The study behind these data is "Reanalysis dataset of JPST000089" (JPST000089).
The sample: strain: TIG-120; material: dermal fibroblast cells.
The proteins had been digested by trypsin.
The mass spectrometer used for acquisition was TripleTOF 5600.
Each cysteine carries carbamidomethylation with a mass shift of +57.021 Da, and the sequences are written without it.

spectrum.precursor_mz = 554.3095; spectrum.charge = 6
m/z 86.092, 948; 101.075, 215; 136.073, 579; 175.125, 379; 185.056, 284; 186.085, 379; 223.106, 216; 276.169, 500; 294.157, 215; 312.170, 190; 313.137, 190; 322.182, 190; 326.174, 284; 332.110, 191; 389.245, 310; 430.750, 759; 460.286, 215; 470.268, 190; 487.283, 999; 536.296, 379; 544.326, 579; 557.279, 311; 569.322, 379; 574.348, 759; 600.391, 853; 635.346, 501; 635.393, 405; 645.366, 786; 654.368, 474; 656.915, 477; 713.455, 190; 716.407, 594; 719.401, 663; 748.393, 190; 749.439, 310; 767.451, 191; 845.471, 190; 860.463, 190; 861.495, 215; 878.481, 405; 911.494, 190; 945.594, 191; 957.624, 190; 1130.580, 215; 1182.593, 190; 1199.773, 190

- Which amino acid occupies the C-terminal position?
  Arginine, i.e. R.

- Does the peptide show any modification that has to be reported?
  Nope.

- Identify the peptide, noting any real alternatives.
  IREHVPQLLLLLTAGQSEDSYLQAANALTR 99%

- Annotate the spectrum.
  175.125: y_1 +R, 276.169: y_2 +T, 389.245: y_3 +L, 460.286: y_4 +A, 574.348: y_5 +N, 645.366: y_6 +A, 716.407: y_7 +A, 536.296: b_4, 635.346: b_5 +V, 860.463: b_7 +PQ, 430.750: b_7^2+, 487.283: b_8^2+ +L, 1199.773: b_10 +LL, 656.915: b_11^2+ +L, 713.455: b_12^2+ +L, 1182.593: b_21^2+, 470.268: y_9-H2O^2+, 186.085: internal GQ, 332.110: internal SED

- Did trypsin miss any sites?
  1 missed, following R2.